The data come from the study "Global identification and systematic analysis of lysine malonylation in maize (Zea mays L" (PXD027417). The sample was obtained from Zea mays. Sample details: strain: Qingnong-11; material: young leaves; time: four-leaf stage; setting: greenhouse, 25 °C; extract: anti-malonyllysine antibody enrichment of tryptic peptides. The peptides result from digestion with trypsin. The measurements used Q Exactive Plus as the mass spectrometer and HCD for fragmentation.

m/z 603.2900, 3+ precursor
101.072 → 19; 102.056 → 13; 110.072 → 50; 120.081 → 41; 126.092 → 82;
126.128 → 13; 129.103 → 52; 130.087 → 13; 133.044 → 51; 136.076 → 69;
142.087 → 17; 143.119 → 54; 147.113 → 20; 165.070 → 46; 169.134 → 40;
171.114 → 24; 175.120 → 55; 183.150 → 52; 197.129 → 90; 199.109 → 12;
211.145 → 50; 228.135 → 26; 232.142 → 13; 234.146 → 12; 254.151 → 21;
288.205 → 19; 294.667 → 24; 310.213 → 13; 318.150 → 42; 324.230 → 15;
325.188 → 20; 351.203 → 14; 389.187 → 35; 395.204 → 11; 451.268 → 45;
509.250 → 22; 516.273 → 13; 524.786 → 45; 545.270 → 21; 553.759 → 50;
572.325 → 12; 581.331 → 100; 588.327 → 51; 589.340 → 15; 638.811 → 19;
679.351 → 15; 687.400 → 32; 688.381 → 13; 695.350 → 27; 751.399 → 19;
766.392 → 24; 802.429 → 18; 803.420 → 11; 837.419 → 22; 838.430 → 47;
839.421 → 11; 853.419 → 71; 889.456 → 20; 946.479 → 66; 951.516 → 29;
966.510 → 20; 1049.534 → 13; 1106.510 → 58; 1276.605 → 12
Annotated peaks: 175.120 = y_1 +R; 288.205 = y_2 +L; 451.268 = y_3 +Y; 588.327 = y_4 +H; 294.667 = y_4^2; 687.400 = y_5 +V; 802.429 = y_6 +D; 889.456 = y_7 +S; 946.479 = y_8 +G; 1106.510 = y_9 +C(cam); 553.759 = y_9^2; 1276.605 = y_11 +GI; 638.811 = y_11^2; 228.135 = int AVG; 110.072 = imm H; 133.044 = imm C(cam); 136.076 = imm Y; 589.340 = y_4 M+1; 803.420 = y_6 M+1
Possible peptides:
1. M(ox)K(mal)AVGIC(cam)GSDVHYLR (prob. 99%)
Mods: oxidation on M1, malonylation on K2 and carbamidomethylation on C7 | Formula: C76H122N22O25S2 | Monoisotopic mass: 1806.8393 Da | Error: +4.9 ppm | Share of listed intensity explained: 34% | Bonds covered: 10 of 14 | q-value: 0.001 | Neutral mass: 1806.848 Da